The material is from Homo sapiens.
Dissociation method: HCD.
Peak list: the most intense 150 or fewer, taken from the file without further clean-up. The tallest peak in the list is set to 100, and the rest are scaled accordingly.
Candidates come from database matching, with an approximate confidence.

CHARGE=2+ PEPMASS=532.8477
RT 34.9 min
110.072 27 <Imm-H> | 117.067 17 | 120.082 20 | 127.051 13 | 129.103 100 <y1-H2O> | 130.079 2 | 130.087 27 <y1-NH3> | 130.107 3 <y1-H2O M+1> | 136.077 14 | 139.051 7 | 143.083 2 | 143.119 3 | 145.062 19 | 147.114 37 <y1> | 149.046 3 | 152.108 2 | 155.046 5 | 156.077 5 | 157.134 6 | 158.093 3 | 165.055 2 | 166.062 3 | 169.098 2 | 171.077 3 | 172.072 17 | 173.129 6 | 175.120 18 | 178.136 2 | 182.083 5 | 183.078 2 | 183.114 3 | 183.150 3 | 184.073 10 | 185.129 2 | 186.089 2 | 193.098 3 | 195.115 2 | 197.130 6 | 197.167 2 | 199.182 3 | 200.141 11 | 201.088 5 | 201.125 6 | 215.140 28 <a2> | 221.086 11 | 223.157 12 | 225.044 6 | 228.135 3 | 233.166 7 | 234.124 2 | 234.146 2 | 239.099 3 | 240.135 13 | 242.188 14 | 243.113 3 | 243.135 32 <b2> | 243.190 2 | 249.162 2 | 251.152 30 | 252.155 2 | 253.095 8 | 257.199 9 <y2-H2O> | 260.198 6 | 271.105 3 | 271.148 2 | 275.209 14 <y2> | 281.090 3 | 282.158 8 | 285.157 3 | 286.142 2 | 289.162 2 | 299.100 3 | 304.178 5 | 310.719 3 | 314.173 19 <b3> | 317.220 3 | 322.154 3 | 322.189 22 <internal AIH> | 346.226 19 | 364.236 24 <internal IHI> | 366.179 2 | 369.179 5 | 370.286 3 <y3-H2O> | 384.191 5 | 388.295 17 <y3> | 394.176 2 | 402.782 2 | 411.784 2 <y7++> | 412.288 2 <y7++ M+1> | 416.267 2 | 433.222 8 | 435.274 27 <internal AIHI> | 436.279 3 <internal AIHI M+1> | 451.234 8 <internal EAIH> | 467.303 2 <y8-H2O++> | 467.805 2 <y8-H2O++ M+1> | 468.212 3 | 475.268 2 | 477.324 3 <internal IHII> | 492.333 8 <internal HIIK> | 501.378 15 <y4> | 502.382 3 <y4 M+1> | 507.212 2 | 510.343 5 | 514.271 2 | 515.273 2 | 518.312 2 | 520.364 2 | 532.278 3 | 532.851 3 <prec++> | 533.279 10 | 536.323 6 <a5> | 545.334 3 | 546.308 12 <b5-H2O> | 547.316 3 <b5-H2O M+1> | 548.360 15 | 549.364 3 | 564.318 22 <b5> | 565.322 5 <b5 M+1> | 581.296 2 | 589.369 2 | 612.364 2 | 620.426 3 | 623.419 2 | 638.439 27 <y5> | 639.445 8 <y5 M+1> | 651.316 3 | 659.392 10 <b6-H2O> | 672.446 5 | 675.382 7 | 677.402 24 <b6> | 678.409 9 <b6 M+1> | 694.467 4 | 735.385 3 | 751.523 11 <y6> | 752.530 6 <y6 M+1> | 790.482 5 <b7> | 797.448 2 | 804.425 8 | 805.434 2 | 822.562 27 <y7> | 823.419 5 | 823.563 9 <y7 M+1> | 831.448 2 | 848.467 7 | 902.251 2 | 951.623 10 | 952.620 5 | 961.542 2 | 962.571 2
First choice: LEAIHIIKK
Probability: 99%
Modified residues: none
Formula: C50H89N13O12
Matched intensity: 52%
Protein: T-complex protein 1 subunit beta (CCT2, P78371)
Organism: Homo sapiens
Observed mass: 1063.681 Da